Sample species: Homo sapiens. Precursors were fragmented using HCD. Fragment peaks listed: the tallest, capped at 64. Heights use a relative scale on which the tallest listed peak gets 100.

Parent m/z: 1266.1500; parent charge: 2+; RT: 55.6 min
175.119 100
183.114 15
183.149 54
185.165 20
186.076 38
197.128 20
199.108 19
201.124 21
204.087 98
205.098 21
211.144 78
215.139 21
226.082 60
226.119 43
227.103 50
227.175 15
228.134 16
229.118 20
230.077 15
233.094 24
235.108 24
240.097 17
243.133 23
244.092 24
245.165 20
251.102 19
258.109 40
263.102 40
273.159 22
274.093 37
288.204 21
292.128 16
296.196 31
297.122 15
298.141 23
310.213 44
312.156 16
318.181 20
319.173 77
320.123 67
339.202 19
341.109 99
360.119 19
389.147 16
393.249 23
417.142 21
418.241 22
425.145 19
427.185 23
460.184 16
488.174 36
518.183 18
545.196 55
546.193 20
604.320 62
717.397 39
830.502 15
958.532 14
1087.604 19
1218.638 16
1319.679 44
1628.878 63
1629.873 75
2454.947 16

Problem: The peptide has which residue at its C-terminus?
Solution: R, arginine.

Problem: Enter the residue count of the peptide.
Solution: It has 22 residues.

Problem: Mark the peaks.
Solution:
175.119	y1 +R
319.173	y3 +SG
418.241	y4 +V
604.320	y5 +W
717.397	y6 +L
830.502	y7 +L
958.532	y8 +Q
1087.604	y9 +E
1218.638	y10 +M
1319.679	y11 +T
1628.878	y14 +PLV
244.092	b2 +EN
226.082	b2-H2O
341.109	b3-H2O
488.174	b4-H2O
545.196	b5-H2O
310.213	PLV internal
318.181	FGL internal
320.123	DFG internal
339.202	QPL internal
389.147	MEQ internal
1629.873	y14 13C

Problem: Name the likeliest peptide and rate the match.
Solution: ENDFGLVQPLVTMEQLLWVSGR
Match confidence: 0.99
Other contenders: none in contention

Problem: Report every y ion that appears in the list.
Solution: y1, y3, y4, y5, y6, y7, y8, y9, y10, y11 and y14.

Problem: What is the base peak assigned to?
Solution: The m/z 175.119 peak is y1, meaning the last residue (R), charge 1+.

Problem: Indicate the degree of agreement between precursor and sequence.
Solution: Calculated m/z 1266.1518 implies an error of -1.4 ppm.